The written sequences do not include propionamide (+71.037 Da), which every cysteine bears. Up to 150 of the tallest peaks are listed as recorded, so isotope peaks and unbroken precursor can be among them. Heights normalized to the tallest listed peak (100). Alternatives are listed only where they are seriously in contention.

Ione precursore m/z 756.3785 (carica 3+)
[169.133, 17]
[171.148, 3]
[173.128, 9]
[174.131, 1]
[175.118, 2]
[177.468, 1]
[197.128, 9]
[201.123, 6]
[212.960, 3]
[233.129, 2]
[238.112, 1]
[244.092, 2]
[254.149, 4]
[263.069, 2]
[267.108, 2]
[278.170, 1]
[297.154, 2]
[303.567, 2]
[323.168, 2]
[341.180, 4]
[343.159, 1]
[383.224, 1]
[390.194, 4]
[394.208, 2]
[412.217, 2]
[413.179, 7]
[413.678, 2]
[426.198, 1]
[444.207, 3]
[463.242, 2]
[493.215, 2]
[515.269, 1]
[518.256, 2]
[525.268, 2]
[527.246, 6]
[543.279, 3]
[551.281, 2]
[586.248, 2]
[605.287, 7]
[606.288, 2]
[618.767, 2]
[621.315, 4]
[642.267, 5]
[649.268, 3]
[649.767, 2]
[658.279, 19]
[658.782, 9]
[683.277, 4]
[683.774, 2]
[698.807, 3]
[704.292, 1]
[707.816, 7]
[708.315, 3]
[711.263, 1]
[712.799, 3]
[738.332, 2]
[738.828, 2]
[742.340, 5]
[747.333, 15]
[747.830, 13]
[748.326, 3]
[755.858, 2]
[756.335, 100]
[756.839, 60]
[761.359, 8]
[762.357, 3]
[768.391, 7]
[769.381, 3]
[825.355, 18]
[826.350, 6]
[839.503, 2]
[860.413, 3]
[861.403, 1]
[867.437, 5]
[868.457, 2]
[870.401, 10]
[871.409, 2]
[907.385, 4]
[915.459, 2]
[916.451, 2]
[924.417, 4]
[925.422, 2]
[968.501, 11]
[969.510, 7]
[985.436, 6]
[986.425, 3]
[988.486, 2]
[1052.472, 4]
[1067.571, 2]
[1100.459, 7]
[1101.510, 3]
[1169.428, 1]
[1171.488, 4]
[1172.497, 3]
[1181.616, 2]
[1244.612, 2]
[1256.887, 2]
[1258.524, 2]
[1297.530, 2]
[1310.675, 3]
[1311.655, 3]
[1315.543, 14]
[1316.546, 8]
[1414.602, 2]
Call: GKNVMLLPVGSADDGAHSQNEK (confident, 99%)
Elemental formula: C94H155N29O34S; Calculated mass: 2266.1012 Da; Mass error: +5.5 ppm; Share of listed intensity explained: 32%; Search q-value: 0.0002; Taxon: Bos taurus; Termini: one end was not made by the enzyme; Stretches of unproven order: G1-P8, G15-A16, N20-K22
Matched peaks: 390.194 y3; 518.256 y4; 605.287 y5; 742.340 y6; 870.401 y8; 985.436 y9; 493.215 y9^2+; 1100.459 y10; 1171.488 y11; 586.248 y11^2+; 1258.524 y12; 1315.543 y13; 658.279 y13^2+; 1414.602 y14; 707.816 y14^2+; 1297.530 y13-18; 649.268 y13-18^2+; 698.807 y14-18^2+; 747.333 y15-18^2+; 860.413 y17-18^2+; 1052.472 b21-17^2+; 244.092 int. DGA; 254.149 int. PVG; 341.180 int. PVGS; 412.217 int. PVGSA; 527.246 int. PVGSAD; 606.288 y5 isotope; 649.767 y13-18^2+ isotope; 658.782 y13^2+ isotope; 708.315 y14^2+ isotope; 747.830 y15-18^2+ isotope; 748.326 y15-18^2+ 2nd isotope; 871.409 y8 isotope; 1172.497 y11 isotope; 1316.546 y13 isotope

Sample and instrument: Species sampled: Bos taurus. Experimental condition: strain: German Holstein; material: kidney cortex and medulla; medium: total mixed ration, 15% crude protein. Enzymatic digestion was performed using trypsin. The measurements were made on Q Exactive HF.